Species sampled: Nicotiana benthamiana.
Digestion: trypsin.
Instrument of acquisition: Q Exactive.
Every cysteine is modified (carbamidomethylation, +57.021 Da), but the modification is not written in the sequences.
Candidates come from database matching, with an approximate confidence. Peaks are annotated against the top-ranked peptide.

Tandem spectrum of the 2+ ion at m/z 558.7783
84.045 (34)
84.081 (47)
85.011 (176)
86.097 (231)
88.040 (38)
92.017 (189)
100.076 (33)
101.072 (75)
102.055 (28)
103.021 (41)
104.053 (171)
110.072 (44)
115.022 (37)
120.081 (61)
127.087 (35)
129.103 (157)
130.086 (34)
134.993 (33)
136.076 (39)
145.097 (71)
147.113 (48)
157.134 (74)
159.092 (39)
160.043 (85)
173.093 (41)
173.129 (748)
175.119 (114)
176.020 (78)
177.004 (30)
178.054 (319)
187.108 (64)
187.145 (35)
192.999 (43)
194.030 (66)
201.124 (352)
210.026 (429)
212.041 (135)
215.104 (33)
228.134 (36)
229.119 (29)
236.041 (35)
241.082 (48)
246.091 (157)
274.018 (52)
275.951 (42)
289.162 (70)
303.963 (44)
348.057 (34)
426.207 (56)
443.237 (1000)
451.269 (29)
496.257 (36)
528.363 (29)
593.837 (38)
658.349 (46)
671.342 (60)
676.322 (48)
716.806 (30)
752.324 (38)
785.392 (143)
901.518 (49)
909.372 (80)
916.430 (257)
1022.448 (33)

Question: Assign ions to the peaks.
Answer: 175.119: y1; 289.162: y2; 443.237: y4; 671.342: y6; 785.392: y7; 916.430: y8; 201.124: b2; 426.207: y4-NH3; 173.129: a2; 228.134: NI internal; 229.119: ID internal; 246.091: MN internal; 86.097: immonium L/I; 88.040: immonium D; 104.053: immonium M

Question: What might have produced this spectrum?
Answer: TVMNIDPGNR
Estimated probability: 99%

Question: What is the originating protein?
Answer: Uncharacterized transmembrane protein DDB_G0289901 (LOC104210960, A0A1U7UVL1, Nicotiana sylvestris), residues 491 to 500 (other genes whose proteins hold it: 1).

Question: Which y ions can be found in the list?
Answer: y1, y2, y4, y6, y7 and y8.

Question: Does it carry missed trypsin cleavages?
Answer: Count: 0.